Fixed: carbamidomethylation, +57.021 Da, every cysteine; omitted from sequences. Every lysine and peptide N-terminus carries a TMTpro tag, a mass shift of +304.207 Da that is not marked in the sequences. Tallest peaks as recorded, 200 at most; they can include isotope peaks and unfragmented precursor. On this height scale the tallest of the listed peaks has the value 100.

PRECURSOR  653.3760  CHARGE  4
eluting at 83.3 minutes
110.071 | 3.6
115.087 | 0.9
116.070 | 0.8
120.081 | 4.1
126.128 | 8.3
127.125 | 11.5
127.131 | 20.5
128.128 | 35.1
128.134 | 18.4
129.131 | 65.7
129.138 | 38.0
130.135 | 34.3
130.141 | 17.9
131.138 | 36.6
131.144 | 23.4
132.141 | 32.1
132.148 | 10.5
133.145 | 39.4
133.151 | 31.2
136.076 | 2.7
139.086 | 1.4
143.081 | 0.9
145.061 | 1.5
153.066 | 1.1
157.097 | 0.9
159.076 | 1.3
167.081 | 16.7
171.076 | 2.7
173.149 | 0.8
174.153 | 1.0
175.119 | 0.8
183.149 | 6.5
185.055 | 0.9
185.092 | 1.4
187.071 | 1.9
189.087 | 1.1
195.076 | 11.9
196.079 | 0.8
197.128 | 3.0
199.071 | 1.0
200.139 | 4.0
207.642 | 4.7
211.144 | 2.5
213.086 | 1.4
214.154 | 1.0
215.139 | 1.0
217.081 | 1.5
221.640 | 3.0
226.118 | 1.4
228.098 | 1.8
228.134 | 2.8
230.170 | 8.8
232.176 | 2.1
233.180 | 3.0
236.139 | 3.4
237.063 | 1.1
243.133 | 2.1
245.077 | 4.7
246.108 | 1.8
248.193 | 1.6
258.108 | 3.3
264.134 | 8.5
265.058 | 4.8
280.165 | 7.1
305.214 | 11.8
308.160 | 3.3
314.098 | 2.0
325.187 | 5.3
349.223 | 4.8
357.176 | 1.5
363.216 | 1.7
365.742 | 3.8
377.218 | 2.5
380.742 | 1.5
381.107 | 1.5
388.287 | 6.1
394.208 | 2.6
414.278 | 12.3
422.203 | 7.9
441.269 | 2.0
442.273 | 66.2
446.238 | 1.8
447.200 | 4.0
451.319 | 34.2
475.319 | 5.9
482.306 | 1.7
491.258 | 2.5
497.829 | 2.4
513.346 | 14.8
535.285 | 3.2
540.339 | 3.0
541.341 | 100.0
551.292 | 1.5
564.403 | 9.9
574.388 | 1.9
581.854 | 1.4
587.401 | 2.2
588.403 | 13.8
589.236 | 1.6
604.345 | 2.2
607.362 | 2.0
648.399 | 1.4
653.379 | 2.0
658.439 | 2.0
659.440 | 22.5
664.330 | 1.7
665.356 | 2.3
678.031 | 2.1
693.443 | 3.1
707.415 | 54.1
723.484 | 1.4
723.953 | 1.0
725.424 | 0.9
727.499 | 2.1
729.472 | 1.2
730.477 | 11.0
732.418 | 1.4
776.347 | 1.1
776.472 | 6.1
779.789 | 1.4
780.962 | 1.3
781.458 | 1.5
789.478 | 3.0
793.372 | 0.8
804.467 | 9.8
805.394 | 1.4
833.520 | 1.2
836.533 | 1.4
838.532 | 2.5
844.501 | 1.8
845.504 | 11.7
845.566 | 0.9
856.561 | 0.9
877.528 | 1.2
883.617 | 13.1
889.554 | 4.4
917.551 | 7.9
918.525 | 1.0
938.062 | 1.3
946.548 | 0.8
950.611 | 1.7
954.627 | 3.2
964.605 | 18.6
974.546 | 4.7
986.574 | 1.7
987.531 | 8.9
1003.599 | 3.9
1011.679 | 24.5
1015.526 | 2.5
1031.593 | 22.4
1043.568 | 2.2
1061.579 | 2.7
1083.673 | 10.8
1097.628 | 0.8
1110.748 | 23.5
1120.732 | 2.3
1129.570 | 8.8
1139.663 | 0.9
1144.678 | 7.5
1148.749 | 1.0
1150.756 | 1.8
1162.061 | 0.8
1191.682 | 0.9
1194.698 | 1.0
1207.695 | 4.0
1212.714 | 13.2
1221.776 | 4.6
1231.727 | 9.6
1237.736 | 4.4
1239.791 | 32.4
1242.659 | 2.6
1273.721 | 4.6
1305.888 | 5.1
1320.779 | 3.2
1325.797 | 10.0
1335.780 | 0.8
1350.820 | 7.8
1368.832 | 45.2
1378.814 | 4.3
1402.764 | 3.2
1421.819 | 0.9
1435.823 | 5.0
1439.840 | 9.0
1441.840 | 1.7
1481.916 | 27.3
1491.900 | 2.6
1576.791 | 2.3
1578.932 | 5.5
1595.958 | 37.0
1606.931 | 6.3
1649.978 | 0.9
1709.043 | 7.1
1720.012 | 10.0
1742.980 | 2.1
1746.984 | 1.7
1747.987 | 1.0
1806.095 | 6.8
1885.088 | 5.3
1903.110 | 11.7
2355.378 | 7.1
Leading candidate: HVPS[Phospho]PLNLEEVQKK (99%)
Chemical formula: C96[13C]21H196N23[15N]6O34P
Monoisotopic mass: 2609.4764 Da
Intensity explained: 69%
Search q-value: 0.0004
Observed mass: 2609.475 Da
Order not fixed by the main ion series: P3-S4
Fragment assignments:
541.341 → b2
442.273 → b1
129.131 → reporter
707.415 → b4-H3PO4
1368.832 → y6
133.145 → reporter
129.138 → reporter
1595.958 → y8
131.138 → reporter
128.128 → reporter
130.135 → reporter
451.319 → y1
1239.791 → y5
132.141 → reporter
133.151 → reporter
1481.916 → y7
1011.679 → y3
1110.748 → y4
131.144 → reporter
1031.593 → b7-H3PO4
127.131 → reporter
128.134 → reporter
130.141 → reporter
513.346 → a2
883.617 → y2
414.278 → a1
305.214 → whole tag
127.125 → reporter
132.148 → reporter
804.467 → b5-H3PO4
987.531 → a6
1129.570 → b7
126.128 → reporter
917.551 → b6-H3PO4
1350.820 → y6-H2O
1144.678 → b8-H3PO4
1709.043 → y9
1806.095 → y10
183.149 → internal-PL-CO
1578.932 → y8-NH3
325.187 → internal-PLN
265.058 → internal-PS[Phospho]
1221.776 → y5-H2O
1273.721 → b9-H3PO4
200.139 → internal-LN-CO
110.071 → imm H
1402.764 → b10-H3PO4
789.478 → y8-H2O^2
221.640 → b1^2
197.128 → internal-VP
228.134 → internal-LN
1242.659 → b8
1015.526 → b6
211.144 → internal-PL
497.829 → y3-NH3^2
243.133 → internal-LE
653.379 → p^4
589.236 → internal-PS[Phospho]PLN
357.176 → internal-NLE
805.394 → b4
938.062 → y11-H3PO4^2
237.063 → internal-PS[Phospho]-CO
215.139 → internal-LE-CO

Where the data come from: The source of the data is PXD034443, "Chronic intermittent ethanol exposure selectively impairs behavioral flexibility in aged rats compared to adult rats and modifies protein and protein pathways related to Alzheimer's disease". Organism of origin: Rattus norvegicus. The protease here was trypsin. These spectra were measured on Q Exactive HF.